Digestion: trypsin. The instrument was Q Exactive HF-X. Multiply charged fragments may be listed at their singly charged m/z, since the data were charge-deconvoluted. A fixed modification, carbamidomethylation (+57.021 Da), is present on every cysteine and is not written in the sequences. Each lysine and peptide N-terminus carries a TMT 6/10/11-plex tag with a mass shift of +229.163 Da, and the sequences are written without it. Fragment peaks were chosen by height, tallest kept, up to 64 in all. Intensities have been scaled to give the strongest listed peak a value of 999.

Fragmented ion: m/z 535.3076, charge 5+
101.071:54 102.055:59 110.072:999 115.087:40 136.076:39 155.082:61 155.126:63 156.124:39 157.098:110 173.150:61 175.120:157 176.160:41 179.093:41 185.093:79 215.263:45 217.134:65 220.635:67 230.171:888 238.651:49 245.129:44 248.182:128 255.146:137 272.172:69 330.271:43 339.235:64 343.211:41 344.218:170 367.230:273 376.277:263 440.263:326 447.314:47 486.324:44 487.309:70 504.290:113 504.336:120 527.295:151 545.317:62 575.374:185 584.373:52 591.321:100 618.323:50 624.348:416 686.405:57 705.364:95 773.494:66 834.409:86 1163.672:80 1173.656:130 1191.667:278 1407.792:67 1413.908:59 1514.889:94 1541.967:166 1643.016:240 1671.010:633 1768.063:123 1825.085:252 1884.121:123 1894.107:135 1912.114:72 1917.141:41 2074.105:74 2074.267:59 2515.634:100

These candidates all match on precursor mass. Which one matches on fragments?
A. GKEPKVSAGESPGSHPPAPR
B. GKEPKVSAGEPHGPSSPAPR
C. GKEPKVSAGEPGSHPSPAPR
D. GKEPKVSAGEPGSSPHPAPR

The answer is C.

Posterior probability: 0.99
Identified fragments:
immonium H	110.072
whole tag	230.171
b10	1671.010
y6	624.348
y4	440.263
b12	1825.085
a10	1643.016
b9	1541.967
y1	175.120
y5	527.295
y2-NH3	255.146
b13-H2O	1894.107
a13	1884.121
b11	1768.063
internal PS-CO	157.098
internal PS	185.093
b13	1912.114
internal KE	487.309
y2	272.172
y4(2+)	220.635
b3	773.494
internal PG	155.082
immonium E	102.055
b7	1413.908
y3	343.211